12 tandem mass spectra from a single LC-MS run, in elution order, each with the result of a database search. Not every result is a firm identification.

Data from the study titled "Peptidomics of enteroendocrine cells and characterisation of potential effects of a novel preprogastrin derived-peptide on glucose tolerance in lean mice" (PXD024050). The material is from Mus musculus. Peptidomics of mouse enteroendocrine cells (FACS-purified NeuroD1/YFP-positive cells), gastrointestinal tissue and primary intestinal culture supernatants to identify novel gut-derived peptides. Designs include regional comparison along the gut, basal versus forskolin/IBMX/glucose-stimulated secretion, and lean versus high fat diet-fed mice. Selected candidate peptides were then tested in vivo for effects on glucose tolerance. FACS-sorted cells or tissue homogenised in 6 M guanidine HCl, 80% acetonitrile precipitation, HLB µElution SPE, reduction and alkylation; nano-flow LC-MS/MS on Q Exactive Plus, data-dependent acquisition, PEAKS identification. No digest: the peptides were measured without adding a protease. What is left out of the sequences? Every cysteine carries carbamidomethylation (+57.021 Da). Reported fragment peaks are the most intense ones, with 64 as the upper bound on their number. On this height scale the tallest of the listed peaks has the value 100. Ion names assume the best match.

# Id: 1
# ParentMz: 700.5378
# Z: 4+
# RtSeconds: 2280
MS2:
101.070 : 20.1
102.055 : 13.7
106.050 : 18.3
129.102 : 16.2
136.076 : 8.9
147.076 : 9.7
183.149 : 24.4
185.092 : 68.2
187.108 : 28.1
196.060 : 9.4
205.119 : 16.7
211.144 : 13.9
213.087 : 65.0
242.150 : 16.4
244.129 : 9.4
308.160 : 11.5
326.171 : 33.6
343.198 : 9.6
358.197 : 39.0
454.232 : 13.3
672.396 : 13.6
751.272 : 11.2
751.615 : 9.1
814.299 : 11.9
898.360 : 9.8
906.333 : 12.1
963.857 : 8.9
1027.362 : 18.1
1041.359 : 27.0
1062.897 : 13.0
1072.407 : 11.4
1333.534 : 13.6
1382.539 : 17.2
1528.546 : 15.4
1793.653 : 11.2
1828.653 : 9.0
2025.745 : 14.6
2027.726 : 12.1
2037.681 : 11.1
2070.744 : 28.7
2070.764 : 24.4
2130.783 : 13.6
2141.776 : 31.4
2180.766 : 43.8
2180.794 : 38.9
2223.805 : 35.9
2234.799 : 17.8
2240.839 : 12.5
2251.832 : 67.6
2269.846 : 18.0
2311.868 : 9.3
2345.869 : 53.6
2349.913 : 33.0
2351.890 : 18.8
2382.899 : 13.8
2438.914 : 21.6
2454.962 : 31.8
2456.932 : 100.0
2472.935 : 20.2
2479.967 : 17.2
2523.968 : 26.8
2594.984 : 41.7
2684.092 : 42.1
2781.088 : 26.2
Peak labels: 101.070 Imm-Q | 102.055 Imm-E | 147.076 y(2) | 244.129 b(2) | 2240.839 y(19)-NH3
Candidate: KDGQICSDRGRCVCGQCQCTEPGA [very weak]

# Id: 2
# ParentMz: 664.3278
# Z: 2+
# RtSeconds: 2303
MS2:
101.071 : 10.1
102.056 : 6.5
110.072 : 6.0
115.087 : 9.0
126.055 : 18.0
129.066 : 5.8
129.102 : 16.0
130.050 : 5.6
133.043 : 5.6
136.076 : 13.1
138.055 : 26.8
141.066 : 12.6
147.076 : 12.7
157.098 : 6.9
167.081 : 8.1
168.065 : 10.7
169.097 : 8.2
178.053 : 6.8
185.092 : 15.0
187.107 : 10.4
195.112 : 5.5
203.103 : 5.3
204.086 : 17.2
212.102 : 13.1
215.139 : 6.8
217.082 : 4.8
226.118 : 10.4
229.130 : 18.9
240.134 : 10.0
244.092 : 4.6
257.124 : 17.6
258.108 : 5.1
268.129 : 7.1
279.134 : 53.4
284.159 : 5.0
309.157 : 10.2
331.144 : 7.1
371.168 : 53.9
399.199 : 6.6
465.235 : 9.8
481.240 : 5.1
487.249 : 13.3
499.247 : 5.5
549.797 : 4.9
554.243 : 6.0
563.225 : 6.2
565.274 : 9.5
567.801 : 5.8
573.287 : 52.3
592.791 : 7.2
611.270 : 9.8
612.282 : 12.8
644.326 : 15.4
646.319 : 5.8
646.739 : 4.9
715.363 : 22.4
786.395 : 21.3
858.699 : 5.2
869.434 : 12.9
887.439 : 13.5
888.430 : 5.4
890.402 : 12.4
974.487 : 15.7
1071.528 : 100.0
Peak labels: 102.056 Imm-E | 129.102 y(1)-H2O | 229.130 a(4) | 240.134 internal AAP | 257.124 b(4) | 499.247 internal PSTAAA | 573.287 y(5) | 644.326 y(6) | 715.363 y(7) | 786.395 y(8) | 869.434 y(9)-H2O | 887.439 y(9) | 974.487 y(10) | 1071.528 y(11)
Candidate: GGAAPSTAAAPAEEK [very strong]
Calculated mass: 1326.6416 Da | Stretches of unproven order: G1-A4, P11-K15

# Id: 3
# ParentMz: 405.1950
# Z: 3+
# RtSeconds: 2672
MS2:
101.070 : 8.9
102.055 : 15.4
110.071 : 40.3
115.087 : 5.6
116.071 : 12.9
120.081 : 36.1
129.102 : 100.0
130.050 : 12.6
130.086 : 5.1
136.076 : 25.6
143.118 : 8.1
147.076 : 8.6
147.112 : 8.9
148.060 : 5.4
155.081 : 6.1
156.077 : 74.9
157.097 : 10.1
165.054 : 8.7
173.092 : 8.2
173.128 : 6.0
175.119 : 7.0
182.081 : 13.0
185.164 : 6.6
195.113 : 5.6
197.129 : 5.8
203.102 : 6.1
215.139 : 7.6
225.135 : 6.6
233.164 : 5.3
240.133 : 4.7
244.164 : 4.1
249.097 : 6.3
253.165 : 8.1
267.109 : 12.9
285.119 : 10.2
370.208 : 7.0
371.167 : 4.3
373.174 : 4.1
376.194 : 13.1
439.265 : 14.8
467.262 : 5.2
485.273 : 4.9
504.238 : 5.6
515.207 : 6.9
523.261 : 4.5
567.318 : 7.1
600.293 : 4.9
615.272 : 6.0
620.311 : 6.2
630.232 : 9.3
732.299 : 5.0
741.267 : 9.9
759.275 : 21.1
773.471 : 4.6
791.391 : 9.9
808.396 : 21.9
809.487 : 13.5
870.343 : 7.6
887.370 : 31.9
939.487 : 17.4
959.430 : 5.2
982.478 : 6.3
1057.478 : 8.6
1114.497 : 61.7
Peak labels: 102.055 Imm-E | 110.071 Imm-H | 129.102 a(2) | 156.077 y(1) | 157.097 b(2) | 267.109 y(2)-H2O | 285.119 y(2) | 515.207 y(4) | 630.232 y(5) | 741.267 y(6)-H2O | 759.275 y(6) | 870.343 y(7)-NH3 | 887.370 y(7) | 1057.478 y(9) | 1114.497 y(10)
Candidate: VGGIKEDTEEH [very strong]
Calculated mass: 1212.5622 Da | Stretches of unproven order: G3-I4, T8-E9

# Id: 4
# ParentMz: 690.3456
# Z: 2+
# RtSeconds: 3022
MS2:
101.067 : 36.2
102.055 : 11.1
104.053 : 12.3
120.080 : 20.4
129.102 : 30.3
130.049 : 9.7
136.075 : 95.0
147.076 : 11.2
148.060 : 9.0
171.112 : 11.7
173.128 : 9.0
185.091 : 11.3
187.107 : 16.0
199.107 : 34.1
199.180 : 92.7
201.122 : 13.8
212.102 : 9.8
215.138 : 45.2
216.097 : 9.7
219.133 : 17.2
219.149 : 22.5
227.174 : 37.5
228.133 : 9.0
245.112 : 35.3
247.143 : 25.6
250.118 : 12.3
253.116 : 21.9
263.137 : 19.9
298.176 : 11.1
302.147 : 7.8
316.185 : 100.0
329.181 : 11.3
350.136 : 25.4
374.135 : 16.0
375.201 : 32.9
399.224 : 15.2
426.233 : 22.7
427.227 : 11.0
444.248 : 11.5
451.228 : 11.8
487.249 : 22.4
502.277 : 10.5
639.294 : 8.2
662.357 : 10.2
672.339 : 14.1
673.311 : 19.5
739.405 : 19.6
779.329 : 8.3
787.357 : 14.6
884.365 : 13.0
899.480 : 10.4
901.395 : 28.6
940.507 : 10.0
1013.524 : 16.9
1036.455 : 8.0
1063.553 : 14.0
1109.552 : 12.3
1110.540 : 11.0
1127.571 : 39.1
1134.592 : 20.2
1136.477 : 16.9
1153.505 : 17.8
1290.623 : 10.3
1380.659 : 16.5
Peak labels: 102.055 Imm-E | 136.075 Imm-Y | 199.180 a(2) | 227.174 b(2) | 253.116 y(2) | 350.136 y(3)-NH3 | 739.405 b(7)-H2O | 899.480 b(9) | 1013.524 b(10) | 1109.552 b(11)-H2O | 1110.540 b(11)-NH3 | 1127.571 b(11) | 1136.477 y(11)-NH3 | 1153.505 y(11) | 1290.623 b(12)
Candidate: LITGKEDAANNYA [strong]
Calculated mass: 1378.6729 Da | Stretches of unproven order: T3-A9

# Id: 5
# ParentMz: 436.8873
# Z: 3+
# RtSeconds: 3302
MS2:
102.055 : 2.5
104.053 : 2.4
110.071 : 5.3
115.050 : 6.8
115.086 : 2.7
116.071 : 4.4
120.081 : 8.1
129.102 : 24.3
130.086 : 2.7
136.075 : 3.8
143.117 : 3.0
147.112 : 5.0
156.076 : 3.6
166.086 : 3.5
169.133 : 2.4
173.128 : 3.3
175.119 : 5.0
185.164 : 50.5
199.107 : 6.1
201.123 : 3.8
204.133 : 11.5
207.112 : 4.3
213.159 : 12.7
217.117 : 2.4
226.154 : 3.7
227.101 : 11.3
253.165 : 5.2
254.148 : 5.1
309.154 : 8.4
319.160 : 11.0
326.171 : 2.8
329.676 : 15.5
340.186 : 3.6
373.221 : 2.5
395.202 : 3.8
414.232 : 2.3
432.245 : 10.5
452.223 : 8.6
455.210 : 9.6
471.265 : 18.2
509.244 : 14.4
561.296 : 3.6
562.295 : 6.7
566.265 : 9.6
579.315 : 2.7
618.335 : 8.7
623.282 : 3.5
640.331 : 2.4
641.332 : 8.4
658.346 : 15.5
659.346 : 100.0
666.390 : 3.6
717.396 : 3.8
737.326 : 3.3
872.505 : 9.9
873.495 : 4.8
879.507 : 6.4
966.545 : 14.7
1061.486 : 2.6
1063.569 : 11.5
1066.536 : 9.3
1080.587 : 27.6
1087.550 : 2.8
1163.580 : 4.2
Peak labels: 104.053 Imm-M | 136.075 Imm-Y | 207.112 b(4)-NH3^2 | 395.202 y(3) | 452.223 y(4) | 509.244 y(5) | 566.265 y(6) | 623.282 y(7) | 737.326 y(9)
Candidate: VKMAAAGGGGGGGRY [strong]
Calculated mass: 1307.6405 Da | Stretches of unproven order: V1-A6, G13-Y15

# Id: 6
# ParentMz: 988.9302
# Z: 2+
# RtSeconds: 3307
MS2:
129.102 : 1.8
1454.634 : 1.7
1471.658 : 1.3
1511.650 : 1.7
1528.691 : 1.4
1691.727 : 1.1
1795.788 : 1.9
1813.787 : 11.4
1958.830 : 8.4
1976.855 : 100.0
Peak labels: 1454.634 y(16)-NH3 | 1471.658 y(16) | 1511.650 y(17)-NH3 | 1528.691 y(17) | 1691.727 y(18) | 1795.788 b(21) | 1976.855 p
Candidate: GGGNYGPGGSGGSGGYGGRSRY [weak]

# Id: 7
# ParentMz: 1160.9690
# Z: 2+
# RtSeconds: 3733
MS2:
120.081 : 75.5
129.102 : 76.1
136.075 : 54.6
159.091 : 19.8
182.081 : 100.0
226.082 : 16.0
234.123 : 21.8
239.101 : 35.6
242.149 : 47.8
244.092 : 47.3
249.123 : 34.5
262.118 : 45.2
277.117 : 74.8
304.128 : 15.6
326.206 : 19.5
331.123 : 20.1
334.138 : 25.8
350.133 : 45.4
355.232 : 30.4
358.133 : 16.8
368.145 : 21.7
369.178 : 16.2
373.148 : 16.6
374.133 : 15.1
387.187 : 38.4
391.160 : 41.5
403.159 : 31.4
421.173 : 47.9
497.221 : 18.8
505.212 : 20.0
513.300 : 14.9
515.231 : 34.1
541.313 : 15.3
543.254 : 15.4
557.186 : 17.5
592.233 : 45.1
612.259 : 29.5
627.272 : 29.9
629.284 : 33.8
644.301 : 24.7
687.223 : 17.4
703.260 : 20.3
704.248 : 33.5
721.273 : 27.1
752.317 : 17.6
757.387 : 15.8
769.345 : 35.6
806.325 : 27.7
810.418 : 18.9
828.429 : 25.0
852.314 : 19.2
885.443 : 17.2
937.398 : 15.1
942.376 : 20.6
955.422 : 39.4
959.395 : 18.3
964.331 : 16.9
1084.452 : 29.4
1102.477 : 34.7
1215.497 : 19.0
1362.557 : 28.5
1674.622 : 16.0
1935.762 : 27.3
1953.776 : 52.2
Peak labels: 120.081 Imm-F | 136.075 Imm-Y | 159.091 Imm-W | 182.081 y(1) | 239.101 y(2) | 331.123 internal ESN | 334.138 internal FEG | 350.133 y(3)-H2O | 358.133 internal DQN | 368.145 y(3) | 369.178 b(3)-H2O | 373.148 internal ENF-H2O | 387.187 b(3) | 391.160 internal ENF | 612.259 b(5)-NH3 | 629.284 b(5) | 769.345 b(7)-H2O | 955.422 b(8)-H2O | 1102.477 b(9) | 1215.497 b(10)-H2O | 1362.557 b(11) | 1674.622 y(14)-H2O | 1935.762 b(16)-H2O | 1953.776 b(16)
Candidate: (ac)-TKDQNGTWEMESNENFEGY [strong]
Calculated mass: 2319.9226 Da | Stretches of unproven order: T1-D3, Q4-N5, G6-E9, M10-E11, S12-F16

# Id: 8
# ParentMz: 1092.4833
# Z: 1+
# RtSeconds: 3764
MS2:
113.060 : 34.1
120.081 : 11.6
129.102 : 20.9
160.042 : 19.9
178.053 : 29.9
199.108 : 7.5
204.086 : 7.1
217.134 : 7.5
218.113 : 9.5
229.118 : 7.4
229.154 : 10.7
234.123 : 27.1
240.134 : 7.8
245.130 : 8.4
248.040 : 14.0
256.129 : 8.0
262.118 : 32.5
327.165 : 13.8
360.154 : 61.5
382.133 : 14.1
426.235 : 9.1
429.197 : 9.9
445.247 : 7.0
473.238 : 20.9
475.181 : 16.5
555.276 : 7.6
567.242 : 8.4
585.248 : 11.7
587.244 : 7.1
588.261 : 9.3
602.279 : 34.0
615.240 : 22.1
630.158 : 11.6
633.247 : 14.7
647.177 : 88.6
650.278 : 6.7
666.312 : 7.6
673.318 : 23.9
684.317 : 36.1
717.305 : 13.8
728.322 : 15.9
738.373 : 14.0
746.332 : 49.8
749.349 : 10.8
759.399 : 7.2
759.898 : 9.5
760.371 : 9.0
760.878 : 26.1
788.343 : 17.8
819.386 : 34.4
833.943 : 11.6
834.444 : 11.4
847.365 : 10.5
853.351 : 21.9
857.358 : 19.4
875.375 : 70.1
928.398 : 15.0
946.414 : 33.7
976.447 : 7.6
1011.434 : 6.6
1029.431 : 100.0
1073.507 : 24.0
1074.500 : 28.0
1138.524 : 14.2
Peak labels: 120.081 Imm-F | 218.113 y(2) | 360.154 internal DPF | 429.197 internal DLEA | 473.238 internal PFDL | 475.181 internal DPFD | 602.279 internal PFDLE | 615.240 b(6)-H2O | 633.247 b(6) | 673.318 internal PFDLEA | 728.322 b(7)-H2O | 746.332 b(7) | 819.386 y(7) | 857.358 b(8)-H2O | 875.375 b(8) | 928.398 b(9)-H2O | 946.414 b(9)
Candidate: SADPFDLEAQ [strong]
Calculated mass: 1091.4771 Da | Stretches of unproven order: S1-D3, P4-D6

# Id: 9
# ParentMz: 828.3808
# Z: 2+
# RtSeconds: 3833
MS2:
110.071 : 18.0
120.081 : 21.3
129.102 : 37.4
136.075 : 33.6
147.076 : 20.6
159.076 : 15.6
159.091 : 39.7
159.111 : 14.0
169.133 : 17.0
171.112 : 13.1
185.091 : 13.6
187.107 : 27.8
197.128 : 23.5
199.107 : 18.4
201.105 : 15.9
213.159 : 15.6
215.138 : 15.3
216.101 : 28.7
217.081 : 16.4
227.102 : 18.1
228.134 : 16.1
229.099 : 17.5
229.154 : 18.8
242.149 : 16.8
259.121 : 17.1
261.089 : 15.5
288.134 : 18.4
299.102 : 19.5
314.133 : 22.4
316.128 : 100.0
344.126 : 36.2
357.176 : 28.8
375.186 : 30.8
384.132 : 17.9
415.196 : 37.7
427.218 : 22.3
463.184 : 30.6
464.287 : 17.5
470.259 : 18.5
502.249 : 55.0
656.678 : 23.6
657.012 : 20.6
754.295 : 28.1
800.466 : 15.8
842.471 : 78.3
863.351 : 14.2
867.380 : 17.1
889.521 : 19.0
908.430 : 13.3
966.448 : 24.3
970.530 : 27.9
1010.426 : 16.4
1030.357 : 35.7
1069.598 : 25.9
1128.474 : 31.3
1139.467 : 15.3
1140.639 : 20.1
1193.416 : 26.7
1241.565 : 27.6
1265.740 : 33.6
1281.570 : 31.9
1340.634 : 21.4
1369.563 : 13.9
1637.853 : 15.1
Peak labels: 110.071 Imm-H | 159.076 y(2)-H2O | 159.091 Imm-W | 288.134 a(2) | 314.133 internal DPT | 316.128 b(2) | 357.176 y(4)-H2O | 375.186 y(4) | 415.196 b(3) | 427.218 internal IDPT | 1128.474 y(11) | 1241.565 y(12) | 1281.570 b(11) | 1340.634 y(13)
Candidate: WEVISDEHGIDPTGT [strong]
Calculated mass: 1654.7475 Da | Stretches of unproven order: W1-E2, S5-D11, P12-T15

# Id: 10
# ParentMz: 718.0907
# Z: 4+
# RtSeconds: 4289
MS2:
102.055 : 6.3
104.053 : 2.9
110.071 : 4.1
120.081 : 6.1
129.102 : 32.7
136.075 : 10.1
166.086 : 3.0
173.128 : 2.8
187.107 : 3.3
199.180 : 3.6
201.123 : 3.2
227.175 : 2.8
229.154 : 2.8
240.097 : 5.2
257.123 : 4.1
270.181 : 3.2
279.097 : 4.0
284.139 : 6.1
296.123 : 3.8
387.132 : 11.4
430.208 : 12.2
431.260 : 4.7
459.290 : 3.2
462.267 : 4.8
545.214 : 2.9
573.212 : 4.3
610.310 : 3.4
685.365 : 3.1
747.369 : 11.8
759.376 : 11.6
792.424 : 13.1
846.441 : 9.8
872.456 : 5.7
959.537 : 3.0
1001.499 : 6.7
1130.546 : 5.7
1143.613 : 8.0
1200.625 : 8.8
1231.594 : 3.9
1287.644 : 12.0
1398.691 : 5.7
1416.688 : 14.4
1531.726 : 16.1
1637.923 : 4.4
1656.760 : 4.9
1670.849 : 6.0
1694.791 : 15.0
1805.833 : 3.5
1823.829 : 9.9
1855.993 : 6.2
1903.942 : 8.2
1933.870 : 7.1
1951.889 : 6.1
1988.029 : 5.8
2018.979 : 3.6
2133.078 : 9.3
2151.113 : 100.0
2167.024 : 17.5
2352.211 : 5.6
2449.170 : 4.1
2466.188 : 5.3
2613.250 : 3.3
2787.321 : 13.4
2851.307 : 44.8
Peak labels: 102.055 Imm-E | 104.053 Imm-M | 110.071 Imm-H | 120.081 Imm-F | 136.075 Imm-Y | 166.086 y(1) | 240.097 b(2)-NH3 | 257.123 b(2) | 387.132 b(3)-NH3 | 573.212 b(4)-NH3 | 610.310 y(4) | 747.369 y(5) | 846.441 y(6) | 1143.613 y(9) | 1200.625 y(10) | 1287.644 y(11) | 1398.691 y(12)-H2O | 1416.688 y(12) | 1531.726 y(13) | 1694.791 y(14) | 1805.833 y(15)-H2O | 1823.829 y(15) | 1933.870 y(16)-H2O | 1951.889 y(16) | 2167.024 y(18) | 2449.170 y(20)-NH3 | 2466.188 y(20)
Candidate: QQM(ox)WISKQEYDESGPSIVHRKCF [very strong]
Calculated mass: 2868.3323 Da | Stretches of unproven order: W4-I5, S6-K7, P15-I17, R20-C22

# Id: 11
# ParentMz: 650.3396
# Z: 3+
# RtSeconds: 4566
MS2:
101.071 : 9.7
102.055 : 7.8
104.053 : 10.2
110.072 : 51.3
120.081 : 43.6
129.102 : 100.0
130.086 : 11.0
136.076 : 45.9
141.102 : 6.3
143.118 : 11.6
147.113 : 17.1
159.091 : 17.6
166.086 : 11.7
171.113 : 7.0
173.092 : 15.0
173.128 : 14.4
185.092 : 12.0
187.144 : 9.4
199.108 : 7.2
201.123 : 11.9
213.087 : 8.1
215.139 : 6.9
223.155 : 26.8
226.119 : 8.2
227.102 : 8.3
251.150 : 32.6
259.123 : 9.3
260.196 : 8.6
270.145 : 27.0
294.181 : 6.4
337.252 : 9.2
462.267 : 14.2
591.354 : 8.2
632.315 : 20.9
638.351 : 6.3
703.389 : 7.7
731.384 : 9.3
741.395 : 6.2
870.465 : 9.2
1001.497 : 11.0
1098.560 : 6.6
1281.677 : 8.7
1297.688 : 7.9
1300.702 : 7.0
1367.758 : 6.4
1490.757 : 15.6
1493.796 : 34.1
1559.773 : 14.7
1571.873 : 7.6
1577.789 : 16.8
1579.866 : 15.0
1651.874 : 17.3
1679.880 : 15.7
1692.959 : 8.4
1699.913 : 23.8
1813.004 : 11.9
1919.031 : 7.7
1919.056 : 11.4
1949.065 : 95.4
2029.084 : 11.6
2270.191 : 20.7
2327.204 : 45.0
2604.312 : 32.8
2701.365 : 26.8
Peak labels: 101.071 Imm-Q | 104.053 Imm-M | 110.072 Imm-H | 159.091 Imm-W | 173.092 y(2) | 223.155 a(2) | 251.150 b(2) | 270.145 y(3) | 638.351 b(5) | 1493.796 b(13) | 1651.874 a(14) | 1679.880 b(14)
Candidate: HIHLHVLGGRQMNWPPG [strong]
Calculated mass: 1948.0002 Da | Stretches of unproven order: H1-I2, H3-H5, V6-N13, P16-G17

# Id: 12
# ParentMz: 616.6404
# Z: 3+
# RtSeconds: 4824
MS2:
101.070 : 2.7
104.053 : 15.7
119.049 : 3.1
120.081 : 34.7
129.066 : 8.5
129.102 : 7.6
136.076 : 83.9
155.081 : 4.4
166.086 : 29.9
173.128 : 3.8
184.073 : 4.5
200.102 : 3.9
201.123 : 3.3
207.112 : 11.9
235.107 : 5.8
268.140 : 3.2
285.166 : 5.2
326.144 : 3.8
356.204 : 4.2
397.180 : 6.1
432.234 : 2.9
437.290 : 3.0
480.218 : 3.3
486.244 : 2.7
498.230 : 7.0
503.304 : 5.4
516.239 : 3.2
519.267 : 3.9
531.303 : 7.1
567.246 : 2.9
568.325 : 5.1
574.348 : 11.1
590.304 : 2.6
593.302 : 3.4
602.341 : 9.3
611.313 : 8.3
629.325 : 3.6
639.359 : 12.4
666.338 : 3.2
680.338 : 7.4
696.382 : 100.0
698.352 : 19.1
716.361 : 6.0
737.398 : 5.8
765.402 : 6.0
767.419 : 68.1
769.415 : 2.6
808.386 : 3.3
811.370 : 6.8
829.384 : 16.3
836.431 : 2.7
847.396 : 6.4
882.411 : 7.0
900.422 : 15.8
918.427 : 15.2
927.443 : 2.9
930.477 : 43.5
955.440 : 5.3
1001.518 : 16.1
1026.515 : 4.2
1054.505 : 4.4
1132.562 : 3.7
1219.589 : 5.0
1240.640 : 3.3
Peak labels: 101.070 a(2) | 104.053 Imm-M | 120.081 Imm-F | 129.066 b(2) | 136.076 Imm-Y | 166.086 y(1) | 173.128 internal LS-CO | 200.102 b(3) | 201.123 internal LS | 207.112 internal AY-CO | 235.107 internal AY | 285.166 internal GAR | 326.144 b(5)-H2O | 356.204 internal AGAR | 397.180 b(6)-H2O | 432.234 internal GARF | 498.230 b(7)-H2O | 516.239 b(7) | 568.325 y(4) | 611.313 b(8)-H2O | 629.325 b(8) | 639.359 y(5) | 696.382 y(6) | 698.352 b(9)-H2O | 716.361 b(9) | 767.419 y(7) | 829.384 b(10)-H2O | 847.396 b(10) | 900.422 b(11)-H2O | 918.427 b(11) | 930.477 y(8) | 1001.518 y(9) | 1132.562 y(10) | 1219.589 y(11)
Candidate: AGAGSATLSMAYAGARFVF [very strong]
Calculated mass: 1846.9036 Da | Stretches of unproven order: A1-G2, G4-T7, R16-V18